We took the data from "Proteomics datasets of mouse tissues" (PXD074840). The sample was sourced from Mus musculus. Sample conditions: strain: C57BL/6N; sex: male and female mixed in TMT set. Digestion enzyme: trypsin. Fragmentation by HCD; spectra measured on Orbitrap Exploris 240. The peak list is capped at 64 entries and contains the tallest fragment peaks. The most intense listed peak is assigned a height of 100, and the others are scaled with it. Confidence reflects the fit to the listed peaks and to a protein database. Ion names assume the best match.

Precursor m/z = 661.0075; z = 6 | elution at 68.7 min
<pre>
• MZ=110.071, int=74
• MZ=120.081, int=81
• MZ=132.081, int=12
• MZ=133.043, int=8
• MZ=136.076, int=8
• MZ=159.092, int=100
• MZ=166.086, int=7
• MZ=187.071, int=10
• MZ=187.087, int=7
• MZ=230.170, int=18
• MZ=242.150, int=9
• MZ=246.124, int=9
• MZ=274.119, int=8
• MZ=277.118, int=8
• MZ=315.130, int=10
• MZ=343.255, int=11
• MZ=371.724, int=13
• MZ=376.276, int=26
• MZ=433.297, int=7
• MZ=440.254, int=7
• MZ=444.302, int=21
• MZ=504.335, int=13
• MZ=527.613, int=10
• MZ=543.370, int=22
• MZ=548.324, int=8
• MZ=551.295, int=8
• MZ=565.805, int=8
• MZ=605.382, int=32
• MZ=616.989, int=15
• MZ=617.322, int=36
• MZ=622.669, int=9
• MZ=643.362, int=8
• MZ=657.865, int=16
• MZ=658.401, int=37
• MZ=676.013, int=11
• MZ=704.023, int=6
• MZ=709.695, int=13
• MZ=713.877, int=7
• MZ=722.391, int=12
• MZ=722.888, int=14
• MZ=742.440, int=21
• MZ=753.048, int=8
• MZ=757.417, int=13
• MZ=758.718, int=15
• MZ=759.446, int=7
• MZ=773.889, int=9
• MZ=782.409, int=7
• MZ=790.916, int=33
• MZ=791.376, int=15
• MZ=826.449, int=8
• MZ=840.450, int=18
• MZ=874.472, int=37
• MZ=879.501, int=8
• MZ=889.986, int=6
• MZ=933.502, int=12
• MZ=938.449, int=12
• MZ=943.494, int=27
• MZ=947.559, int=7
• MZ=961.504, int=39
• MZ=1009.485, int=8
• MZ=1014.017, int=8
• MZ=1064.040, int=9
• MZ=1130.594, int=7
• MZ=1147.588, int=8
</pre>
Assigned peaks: y1 +K[TMT6plex] at 376.276; y2 +Q at 504.335; y3 +T at 605.382; y4 +H at 742.440; y4++ at 371.724; y5 +H at 879.501; y5++ at 440.254; y7 +HN at 1130.594; y7++ at 565.805; y9++ +AL at 657.865; y10++ +E at 722.391; y11++ +H at 790.916; y11+++ at 527.613; y12++ +V at 840.450; y13++ +V at 889.986; y14++ +S at 933.502; y14+++ at 622.669; y15+++ +C[Carbamidomethyl] at 676.013; y16++ +T at 1064.040; y16+++ at 709.695; y17+++ +F at 758.718; b1 +[TMT6plex]-L at 343.255; b2 +T at 444.302; b3 +V at 543.370; b4 +D at 658.401; b5 +T at 759.446; b6 +D at 874.472; b7 +S at 961.504; b8 +W at 1147.588; y10-NH3++ at 713.877; y11-NH3++ at 782.409; b7-H2O at 943.494; int GE at 187.071; int LQ at 242.150; int SW-CO at 246.124; int SW at 274.119; int QGE at 315.130; Imm-H at 110.071; Imm-F at 120.081; Imm-C(cam) at 133.043; Imm-W at 159.092; whole tag at 230.170; y10++ M+1 at 722.888
First choice: [TMT6plex]-LTVDTDSWLQGEIFTC[Carbamidomethyl]SVVHEALHNHHTQK[TMT6plex] (99%)
Chemical formula: C169[13C]8H272N46[15N]2O53S | Precursor error: +0.5 ppm | Backbone bonds with an ion: 23 of 29 | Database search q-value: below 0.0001 | Residues the ladder does not order: L9-I13, A22-L23, H24-N25